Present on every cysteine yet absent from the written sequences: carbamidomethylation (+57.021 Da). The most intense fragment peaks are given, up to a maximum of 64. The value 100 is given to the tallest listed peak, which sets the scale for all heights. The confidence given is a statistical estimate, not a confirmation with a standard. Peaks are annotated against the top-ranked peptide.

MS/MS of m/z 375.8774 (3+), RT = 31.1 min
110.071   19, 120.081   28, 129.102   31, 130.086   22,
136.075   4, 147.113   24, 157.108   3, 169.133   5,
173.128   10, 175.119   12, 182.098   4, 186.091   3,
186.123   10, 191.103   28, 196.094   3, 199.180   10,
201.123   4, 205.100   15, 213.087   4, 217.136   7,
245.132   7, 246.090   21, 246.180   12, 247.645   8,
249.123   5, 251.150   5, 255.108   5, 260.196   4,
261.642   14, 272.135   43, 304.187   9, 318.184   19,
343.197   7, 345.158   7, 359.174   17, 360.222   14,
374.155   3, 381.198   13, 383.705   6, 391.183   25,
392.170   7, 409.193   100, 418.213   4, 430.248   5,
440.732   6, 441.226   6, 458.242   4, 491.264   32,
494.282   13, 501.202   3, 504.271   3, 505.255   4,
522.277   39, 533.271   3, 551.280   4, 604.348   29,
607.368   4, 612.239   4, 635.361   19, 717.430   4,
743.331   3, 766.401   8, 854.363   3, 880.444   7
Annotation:
ion	m/z
b3	409.19
b2	272.14
b4	522.28
y4	491.26
y1-H2O	129.10
y5	604.35
b3-H2O	391.18
y1	147.11
y1-NH3	130.09
MN internal	246.09
b5^2+	318.18
imm H	110.07
b5	635.36
LMN internal	359.17
b3^2+	205.10
b4^2+	261.64
y3	360.22
a4	494.28
a3	381.20
y2	246.18
b6	766.40
b7	880.44
MNV internal	345.16
b3-NH3	392.17
LM-CO internal	217.14
LM internal	245.13
y3-NH3	343.20
b6^2+	383.71
b2-NH3	255.11
HL internal	251.15
b4-NH3	505.26
LMNV internal	458.24
a5	607.37
y6	717.43
b4-H2O	504.27
b3-H2O^2+	196.09
Proposed peptide: RDHLLMNVK
How sure: confident
Mods: none
Molecular formula: C48H84N16O13S
Theoretical neutral mass: 1124.6124 Da
Precursor mass error: -1.8 ppm
Share of listed intensity explained: 76%
Protein: Arginine-glutamic acid dipeptide repeats protein (RERE, Q9P2R6)

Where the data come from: The sample was prepared from Homo sapiens. Digestion protease: trypsin. Fragmentation technique: HCD.